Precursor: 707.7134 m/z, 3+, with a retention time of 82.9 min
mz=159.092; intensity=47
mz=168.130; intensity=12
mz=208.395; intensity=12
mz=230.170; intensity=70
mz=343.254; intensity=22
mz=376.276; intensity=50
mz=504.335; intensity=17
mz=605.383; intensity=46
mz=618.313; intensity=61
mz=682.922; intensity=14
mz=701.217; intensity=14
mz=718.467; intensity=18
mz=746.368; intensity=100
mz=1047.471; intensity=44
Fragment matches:
* 376.276 = y1
* 504.335 = y2
* 605.383 = y3
* 718.467 = y4
* 343.254 = b1
* 618.313 = b3
* 746.368 = b4
* 1047.471 = b6
* 159.092 = imm. W
* 230.170 = whole tag
Interpretation: (tmt)-IC(cam)DQWDSLGVLTQK(tmt)
P(correct): 0.99
Next best: none found
Mods: a TMT 6/10/11-plex tag on the N-terminus, carbamidomethylation on C2 and a TMT 6/10/11-plex tag on K14; Formula: C88[13C]8H155N21[15N]2O28S; From protein: Alpha-actinin-1 isoform X6 (actn1, A0AB32T375); Location: 489-502; Order not shown by the fragments: C2-D3, W5-D6, S7-V10

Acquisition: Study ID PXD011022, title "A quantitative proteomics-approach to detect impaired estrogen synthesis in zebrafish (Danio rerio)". Source species: Danio rerio. The sample: material: testis; time: 21 days exposure. Digestion of the proteins employed trypsin. For these measurements the instrument was Q Exactive.